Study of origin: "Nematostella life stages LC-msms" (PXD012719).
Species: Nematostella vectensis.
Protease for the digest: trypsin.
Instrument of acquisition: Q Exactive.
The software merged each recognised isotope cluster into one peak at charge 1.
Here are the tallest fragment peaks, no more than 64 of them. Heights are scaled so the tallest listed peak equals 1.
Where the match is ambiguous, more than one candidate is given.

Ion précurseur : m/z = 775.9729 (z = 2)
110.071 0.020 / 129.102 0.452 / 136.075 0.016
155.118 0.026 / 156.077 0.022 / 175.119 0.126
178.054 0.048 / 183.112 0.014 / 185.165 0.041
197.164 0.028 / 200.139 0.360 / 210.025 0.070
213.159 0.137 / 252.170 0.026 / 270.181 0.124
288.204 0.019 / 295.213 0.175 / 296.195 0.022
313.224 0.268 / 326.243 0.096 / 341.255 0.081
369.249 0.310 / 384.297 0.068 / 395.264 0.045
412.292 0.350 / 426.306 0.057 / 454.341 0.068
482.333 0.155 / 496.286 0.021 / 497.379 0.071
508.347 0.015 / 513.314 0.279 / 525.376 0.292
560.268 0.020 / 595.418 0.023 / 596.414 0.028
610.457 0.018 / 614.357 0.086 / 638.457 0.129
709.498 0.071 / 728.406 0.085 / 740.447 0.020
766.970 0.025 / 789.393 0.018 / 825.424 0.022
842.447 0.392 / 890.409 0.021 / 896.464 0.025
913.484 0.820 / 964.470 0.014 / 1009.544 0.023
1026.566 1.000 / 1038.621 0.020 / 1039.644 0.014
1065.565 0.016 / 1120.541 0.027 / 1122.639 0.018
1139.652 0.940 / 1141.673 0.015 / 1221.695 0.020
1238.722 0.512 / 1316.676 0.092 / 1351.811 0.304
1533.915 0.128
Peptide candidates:
1) AKLVIIANNTPQLR 99%
Chemical formula: C69H123N21O19 | Theoretical neutral mass: 1549.9304 Da | Error: +0.5 ppm | Protein's organism: Nematostella vectensis | Neutral mass: 1549.931 Da | Order not fixed by the main ion series: P11-Q12
Ion assignments:
175.119 → y1
183.112 → b2-NH3
185.165 → internal LV-CO
200.139 → b2
213.159 → internal LV
288.204 → y2
295.213 → b3-H2O
296.195 → b3-NH3
313.224 → b3
326.243 → internal LVI
341.255 → internal KLV
384.297 → a4
395.264 → b4-NH3
412.292 → b4
454.341 → internal KLVI
496.286 → y4-NH3
497.379 → a5
508.347 → b5-NH3
513.314 → y4
525.376 → b5
614.357 → y5
638.457 → b6
709.498 → b7
728.406 → y6
740.447 → y13^2
766.970 → prec-H2O^2
825.424 → y7-NH3
842.447 → y7
896.464 → y8-NH3
913.484 → y8
1009.544 → y9-NH3
1026.566 → y9
1038.621 → b10
1139.652 → y10
1221.695 → y11-NH3
1238.722 → y11
1351.811 → y12